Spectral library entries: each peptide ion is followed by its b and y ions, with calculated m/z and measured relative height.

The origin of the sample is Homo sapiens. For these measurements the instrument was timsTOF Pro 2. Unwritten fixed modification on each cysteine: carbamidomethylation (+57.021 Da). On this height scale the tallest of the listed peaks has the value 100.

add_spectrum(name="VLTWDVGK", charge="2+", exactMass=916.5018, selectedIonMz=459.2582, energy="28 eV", masses=[705.357, 604.309, 303.203, 204.134, 418.230, 771.404, 818.441], heights=[100.0, 95.1, 83.2, 66.4, 61.4, 59.4, 52.5], assignment=["y6", "y5", "y3", "y2", "y4", "b7", "y7"])

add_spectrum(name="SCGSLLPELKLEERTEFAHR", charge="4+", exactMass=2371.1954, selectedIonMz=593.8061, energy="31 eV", masses=[392.123, 877.963, 708.373, 764.915, 644.326, 1034.563, 587.784, 829.436, 530.283, 934.505, 1045.517, 523.262, 957.471, 305.091, 760.374], heights=[100.0, 100.0, 86.5, 85.7, 81.2, 75.9, 72.9, 72.2, 54.2, 52.6, 49.6, 42.8, 34.6, 33.1, 14.3], assignment=["b4", "y14²⁺", "y11²⁺", "y12²⁺", "y10²⁺", "y17²⁺", "y9²⁺", "y13²⁺", "y4", "y15²⁺", "y8", "y8²⁺", "b9", "b3", "y6"])

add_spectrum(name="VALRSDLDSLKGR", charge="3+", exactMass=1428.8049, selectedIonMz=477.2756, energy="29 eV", masses=[642.357, 232.140, 675.378, 957.500, 338.193, 870.468, 473.319, 630.357, 560.352, 788.462, 665.875, 394.735, 755.441, 903.489, 990.521, 440.298, 360.235], heights=[100.0, 57.7, 55.0, 51.4, 45.0, 39.1, 35.4, 32.7, 31.8, 27.7, 25.9, 25.5, 24.5, 22.7, 22.7, 20.5, 4.5], assignment=["b6", "y2", "y6", "b9", "y6²⁺", "b8", "y4", "y11²⁺", "y5", "y7", "y12²⁺", "y7²⁺", "b7", "y8", "y9", "b4", "y3"])

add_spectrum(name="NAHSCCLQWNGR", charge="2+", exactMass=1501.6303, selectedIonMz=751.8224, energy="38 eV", masses=[660.321, 1093.467, 1180.499, 323.146, 933.436], heights=[100.0, 61.7, 58.0, 51.4, 35.5], assignment=["y5", "y8", "y9", "b3", "y7"])

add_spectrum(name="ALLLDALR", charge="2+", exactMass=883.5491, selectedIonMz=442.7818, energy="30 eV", masses=[700.435, 474.267, 813.519, 359.240, 587.351], heights=[100.0, 55.1, 47.9, 37.7, 19.2], assignment=["y6", "y4", "y7", "y3", "y5"])

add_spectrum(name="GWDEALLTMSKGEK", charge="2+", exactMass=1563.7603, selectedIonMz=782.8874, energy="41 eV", masses=[559.215, 244.108, 548.304, 359.135, 886.430, 893.476, 780.392, 1321.667, 1006.560, 785.383, 1077.597, 276.155, 488.178, 1206.640, 461.272, 333.177, 672.299, 679.344, 1418.662], heights=[100.0, 99.5, 76.2, 75.7, 72.9, 71.8, 63.0, 57.5, 55.2, 49.7, 49.2, 45.3, 42.0, 38.1, 35.4, 34.3, 28.2, 24.3, 5.0], assignment=["b5", "b2", "y5", "b3", "b8", "y8", "y7", "y12", "y9", "b7", "y10", "y2", "b4", "y11", "y4", "y3", "b6", "y6", "b13"])